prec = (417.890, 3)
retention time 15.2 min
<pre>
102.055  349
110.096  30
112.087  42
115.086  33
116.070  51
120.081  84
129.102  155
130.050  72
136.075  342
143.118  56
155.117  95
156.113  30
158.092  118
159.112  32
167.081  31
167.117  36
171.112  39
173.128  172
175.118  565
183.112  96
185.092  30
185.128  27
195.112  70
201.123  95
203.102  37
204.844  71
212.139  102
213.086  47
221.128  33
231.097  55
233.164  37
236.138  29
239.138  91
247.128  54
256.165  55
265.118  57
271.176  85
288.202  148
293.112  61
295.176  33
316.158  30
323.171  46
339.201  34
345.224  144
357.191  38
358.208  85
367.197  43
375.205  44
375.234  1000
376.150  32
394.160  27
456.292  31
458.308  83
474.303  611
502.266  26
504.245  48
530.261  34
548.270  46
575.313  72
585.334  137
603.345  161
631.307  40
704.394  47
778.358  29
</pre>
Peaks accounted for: y_1+ = 175.118, y_2+ = 288.202, y_3+ = 375.234, y_4+ = 474.303, y_5+ = 603.345, y_6+ = 704.394, b_2+ = 256.165, b_4+ = 548.270, b_6+ = 778.358, y_1-NH3+ = 158.092, y_2-NH3+ = 271.176, y_3-NH3+ = 358.208, y_4-H2O+ = 456.292, y_5-H2O+ = 585.334, b_2-NH3+ = 239.138, b_4-H2O+ = 530.261, b_5-H2O+ = 631.307, b_5-H2O++ = 316.158, int. SL-CO = 173.128, int. SL-H2O = 183.112, int. SL = 201.123, int. ET-CO = 203.102, int. ET-H2O = 213.086, int. ET = 231.097, int. YE-CO = 265.118, int. YE = 293.112, int. YET-H2O = 376.150, int. YET = 394.160, Imm-E = 102.055, Imm-R-NH3 = 112.087, Imm-Y = 136.075
Possible sequences:
* [Delta:H(2)C(2)]-TKYETEVSLR, fairly confident
PTMs: an acetaldehyde adduct on the N-terminus
Calculated mass: 1250.6507 Da
Intensity explained: 72%
Cleavages seen: 7 of 9
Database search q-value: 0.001
Protein match: Keratin, type I cuticular Ha5 (Krt35, Q497I4)
Protein's organism: Mus musculus
Neutral mass: 1250.648 Da

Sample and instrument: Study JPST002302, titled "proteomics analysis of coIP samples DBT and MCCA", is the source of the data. Taxon: Mus musculus. Recorded for this sample: treatment: anti-MCCA antibody pull-down. Digested with trypsin. Setup: Q Exactive, HCD.